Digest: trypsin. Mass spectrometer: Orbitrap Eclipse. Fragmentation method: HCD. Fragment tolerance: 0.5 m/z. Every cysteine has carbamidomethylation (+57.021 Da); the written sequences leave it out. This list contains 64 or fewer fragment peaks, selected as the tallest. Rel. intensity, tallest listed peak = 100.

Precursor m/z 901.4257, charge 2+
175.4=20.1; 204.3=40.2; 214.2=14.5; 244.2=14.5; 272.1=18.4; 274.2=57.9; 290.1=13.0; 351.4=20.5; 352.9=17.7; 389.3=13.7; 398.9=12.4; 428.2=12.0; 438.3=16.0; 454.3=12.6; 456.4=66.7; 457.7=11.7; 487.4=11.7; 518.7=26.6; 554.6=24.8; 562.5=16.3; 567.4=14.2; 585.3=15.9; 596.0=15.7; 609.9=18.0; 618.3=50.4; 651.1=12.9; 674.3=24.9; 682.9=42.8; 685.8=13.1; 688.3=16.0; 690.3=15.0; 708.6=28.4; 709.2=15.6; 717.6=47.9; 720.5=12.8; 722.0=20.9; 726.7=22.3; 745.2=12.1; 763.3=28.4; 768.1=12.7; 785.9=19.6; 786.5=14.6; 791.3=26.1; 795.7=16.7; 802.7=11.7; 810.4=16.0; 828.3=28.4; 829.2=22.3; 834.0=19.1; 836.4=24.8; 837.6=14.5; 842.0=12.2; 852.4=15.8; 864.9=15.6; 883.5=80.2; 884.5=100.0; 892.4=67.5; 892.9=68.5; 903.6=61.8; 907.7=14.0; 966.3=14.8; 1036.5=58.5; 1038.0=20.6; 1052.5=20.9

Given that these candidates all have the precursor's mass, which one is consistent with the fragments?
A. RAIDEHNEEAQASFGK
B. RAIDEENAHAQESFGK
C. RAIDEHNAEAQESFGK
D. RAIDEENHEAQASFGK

Select C (RAIDEHNAEAQESFGK). Matched b and y ions by option: 14 for A, 16 for B, 19 for C and 12 for D.

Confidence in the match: high
Fragment ions:
m/z 204.3: y2
m/z 351.4: y3
m/z 438.3: y4 or b4-H2O
m/z 456.4: b4
m/z 567.4: y5 or b5-H2O
m/z 585.3: b5
m/z 618.3: b11²⁺
m/z 682.9: b12²⁺
m/z 836.4: b7
m/z 892.9: precursor-H2O²⁺
m/z 1036.5: b9